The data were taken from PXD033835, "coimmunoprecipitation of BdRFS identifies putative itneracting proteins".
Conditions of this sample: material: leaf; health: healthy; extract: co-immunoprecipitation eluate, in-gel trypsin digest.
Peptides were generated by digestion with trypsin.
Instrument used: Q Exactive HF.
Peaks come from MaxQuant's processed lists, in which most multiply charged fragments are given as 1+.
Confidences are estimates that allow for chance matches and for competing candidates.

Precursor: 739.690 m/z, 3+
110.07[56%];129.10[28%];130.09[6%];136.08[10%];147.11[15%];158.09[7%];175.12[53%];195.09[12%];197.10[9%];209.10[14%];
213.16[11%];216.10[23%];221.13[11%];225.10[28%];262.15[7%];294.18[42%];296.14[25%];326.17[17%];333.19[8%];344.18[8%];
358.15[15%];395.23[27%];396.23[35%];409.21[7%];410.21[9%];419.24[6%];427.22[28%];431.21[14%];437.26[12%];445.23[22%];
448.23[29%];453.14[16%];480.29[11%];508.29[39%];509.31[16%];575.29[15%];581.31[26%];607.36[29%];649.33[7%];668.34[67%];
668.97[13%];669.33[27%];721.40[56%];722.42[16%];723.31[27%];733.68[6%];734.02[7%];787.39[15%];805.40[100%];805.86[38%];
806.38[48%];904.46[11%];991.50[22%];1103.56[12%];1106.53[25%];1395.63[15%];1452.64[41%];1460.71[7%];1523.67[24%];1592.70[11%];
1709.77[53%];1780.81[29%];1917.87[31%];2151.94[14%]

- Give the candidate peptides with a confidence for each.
    VLSHAVSAGSSDDSVHSTFASR [0.99]

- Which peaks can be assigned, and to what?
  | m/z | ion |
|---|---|
| 110.07 | immonium H |
| 158.09 | y1-NH3 |
| 175.12 | y1 |
| 197.10 | internal SH-CO |
| 209.10 | internal HA |
| 213.16 | b2 |
| 216.10 | internal SAG |
| 225.10 | internal SH |
| 262.15 | y2 |
| 296.14 | internal SHA |
| 333.19 | y3 |
| 419.24 | b4-H2O |
| 508.29 | b5 |
| 581.31 | y5 |
| 607.36 | b6 |
| 668.34 | y6 |
| 668.97 | y20^3 |
| 787.39 | y7-H2O |
| 805.40 | y7 |
| 805.86 | y16^2 |
| 904.46 | y8 |
| 991.50 | y9 |
| 1106.53 | y10 |
| 1452.64 | y14 |
| 1523.67 | y15 |
| 1592.70 | y16-H2O |
| 1709.77 | y17 |
| 1780.81 | y18 |
| 1917.87 | y19 |